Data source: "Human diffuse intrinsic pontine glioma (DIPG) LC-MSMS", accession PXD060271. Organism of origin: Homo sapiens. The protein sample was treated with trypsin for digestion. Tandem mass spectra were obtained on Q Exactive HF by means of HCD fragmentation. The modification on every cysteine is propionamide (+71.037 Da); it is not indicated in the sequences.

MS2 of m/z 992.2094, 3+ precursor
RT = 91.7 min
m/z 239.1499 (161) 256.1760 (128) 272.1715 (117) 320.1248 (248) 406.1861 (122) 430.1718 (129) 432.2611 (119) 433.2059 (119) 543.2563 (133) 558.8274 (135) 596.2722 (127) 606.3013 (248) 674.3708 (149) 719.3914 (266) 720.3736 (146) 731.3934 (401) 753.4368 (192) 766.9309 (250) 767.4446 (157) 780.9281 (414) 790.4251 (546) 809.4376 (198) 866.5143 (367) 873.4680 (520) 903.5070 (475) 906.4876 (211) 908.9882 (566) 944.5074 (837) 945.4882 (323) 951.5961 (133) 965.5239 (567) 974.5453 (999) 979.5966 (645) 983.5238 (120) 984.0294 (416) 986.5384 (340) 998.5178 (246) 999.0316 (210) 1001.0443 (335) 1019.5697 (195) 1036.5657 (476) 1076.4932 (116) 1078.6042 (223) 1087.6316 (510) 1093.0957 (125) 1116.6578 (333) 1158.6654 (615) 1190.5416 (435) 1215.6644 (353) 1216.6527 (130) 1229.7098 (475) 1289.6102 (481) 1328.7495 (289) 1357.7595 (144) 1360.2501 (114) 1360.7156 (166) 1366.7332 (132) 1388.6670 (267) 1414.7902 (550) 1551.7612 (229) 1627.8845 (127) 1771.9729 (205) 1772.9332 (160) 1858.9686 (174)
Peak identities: [(406.1861, "y3 +GCR"), (606.3013, "y5 +SL"), (719.3914, "y6 +L"), (790.4251, "y7 +A"), (903.5070, "y8 +I"), (974.5453, "y9 +A"), (1087.6316, "y10 +I"), (1158.6654, "y11 +A"), (1229.7098, "y12 +A"), (1357.7595, "y13 +Q"), (1414.7902, "y14 +G"), (1627.8845, "y17 +GGV"), (1771.9729, "y19 +GS"), (1858.9686, "y20 +S"), (998.5178, "y21++ +H"), (1360.2501, "y28++"), (256.1760, "b2 +VR"), (753.4368, "b7"), (866.5143, "b8 +L"), (979.5966, "b9 +I"), (1116.6578, "b10 +H"), (558.8274, "b10++"), (674.3708, "b13++ +SGS"), (731.3934, "b15++ +GG"), (780.9281, "b16++ +V"), (809.4376, "b17++ +G"), (873.4680, "b18++ +Q"), (908.9882, "b19++ +A"), (944.5074, "b20++ +A"), (1001.0443, "b21++ +I"), (1036.5657, "b22++ +A"), (1093.0957, "b23++ +I"), (239.1499, "b2-NH3"), (951.5961, "a9"), (986.5384, "p-NH3+++")]
Candidate peptides:
#1 VRPGETLLIHSGSGGVGQAAIAIALSLGCR | 99%
Modifications: only the fixed ones
Monoisotopic mass: 2973.6182 Da
Mass error: -4.0 ppm
Bonds covered: 19 of 29
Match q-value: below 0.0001
Precursor neutral mass: 2973.606 Da